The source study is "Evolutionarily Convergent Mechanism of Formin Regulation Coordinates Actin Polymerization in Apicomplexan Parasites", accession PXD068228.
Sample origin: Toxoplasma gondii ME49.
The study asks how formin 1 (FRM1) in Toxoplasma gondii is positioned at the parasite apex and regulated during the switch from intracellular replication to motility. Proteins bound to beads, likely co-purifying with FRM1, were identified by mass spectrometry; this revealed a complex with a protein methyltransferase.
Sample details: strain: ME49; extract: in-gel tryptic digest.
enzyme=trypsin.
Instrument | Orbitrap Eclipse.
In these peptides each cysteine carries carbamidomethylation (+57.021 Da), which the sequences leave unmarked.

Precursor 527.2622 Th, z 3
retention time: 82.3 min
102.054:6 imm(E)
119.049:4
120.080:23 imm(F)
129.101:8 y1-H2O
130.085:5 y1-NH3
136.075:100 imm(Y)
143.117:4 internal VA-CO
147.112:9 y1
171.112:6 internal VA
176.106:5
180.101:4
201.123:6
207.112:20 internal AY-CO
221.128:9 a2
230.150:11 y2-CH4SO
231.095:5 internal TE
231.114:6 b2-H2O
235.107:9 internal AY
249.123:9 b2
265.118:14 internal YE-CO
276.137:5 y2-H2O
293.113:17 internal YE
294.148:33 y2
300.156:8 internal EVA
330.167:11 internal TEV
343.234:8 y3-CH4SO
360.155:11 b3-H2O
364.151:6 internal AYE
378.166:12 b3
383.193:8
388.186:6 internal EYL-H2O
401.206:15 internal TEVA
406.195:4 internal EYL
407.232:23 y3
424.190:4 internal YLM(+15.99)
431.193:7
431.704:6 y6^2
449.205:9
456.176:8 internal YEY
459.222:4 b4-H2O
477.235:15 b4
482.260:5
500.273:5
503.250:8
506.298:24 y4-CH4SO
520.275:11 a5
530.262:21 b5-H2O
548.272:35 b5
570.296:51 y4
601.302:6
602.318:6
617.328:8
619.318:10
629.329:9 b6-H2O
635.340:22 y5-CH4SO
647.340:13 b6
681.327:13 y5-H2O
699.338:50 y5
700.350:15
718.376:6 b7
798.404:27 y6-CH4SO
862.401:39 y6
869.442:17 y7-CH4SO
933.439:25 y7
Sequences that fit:
  FTEVAVAYEYLM(+15.99)K, confident
Modified residues: oxidation on M12
Chemical formula: C74H110N14O22S
Calculated monoisotopic mass: 1578.7640 Da
Cleavages seen: 11 of 12
Species: Toxoplasma gondii
Observed mass: 1578.765 Da
Residues whose order the peaks leave open: F1-T2